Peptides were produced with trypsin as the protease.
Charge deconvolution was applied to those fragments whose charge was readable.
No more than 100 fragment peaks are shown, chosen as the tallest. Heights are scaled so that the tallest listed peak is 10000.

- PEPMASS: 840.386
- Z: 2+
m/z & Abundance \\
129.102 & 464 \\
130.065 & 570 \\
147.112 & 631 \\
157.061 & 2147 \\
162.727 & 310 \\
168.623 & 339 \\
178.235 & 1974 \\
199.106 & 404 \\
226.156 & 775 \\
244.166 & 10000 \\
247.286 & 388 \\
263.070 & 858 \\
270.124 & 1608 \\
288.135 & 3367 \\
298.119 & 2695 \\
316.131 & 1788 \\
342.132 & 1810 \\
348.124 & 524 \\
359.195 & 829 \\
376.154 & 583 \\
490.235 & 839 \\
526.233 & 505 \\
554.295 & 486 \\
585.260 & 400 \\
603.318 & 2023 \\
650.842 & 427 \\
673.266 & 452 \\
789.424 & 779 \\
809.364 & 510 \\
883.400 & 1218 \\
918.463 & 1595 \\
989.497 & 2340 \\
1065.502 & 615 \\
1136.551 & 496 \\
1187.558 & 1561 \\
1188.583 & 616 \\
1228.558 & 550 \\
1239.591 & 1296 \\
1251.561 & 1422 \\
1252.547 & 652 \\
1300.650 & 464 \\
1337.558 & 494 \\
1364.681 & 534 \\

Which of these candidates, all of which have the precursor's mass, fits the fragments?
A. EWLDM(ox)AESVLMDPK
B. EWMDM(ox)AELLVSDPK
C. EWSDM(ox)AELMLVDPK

Answer: A, EWLDM(ox)AESVLMDPK. Matched b and y ion counts: 11 for A, 4 for B and 4 for C.

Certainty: 99%
Peak annotations:
- y(1)+, 147.112
- y(2)+, 244.166
- y(3)+, 359.195
- y(4)+, 490.235
- y(5)+, 603.318
- y(7)+, 789.424
- y(8)+, 918.463
- y(9)+, 989.497
- y(10)+, 1136.551
- y(11)+, 1251.561
- b(2)+, 316.131
- y(1)-H2O+, 129.102
- y(2)-H2O+, 226.156
- y(11)-CH4SO+, 1187.558
- y(12)-CH4SO+, 1300.650
- b(2)-H2O+, 298.119
- b(4)-H2O+, 526.233
- b(5)-H2O+, 673.266
- a(2)+, 288.135
- int(DM(ox)), 263.070
- int(M(ox)AE), 348.124
- int(LDM(ox)), 376.154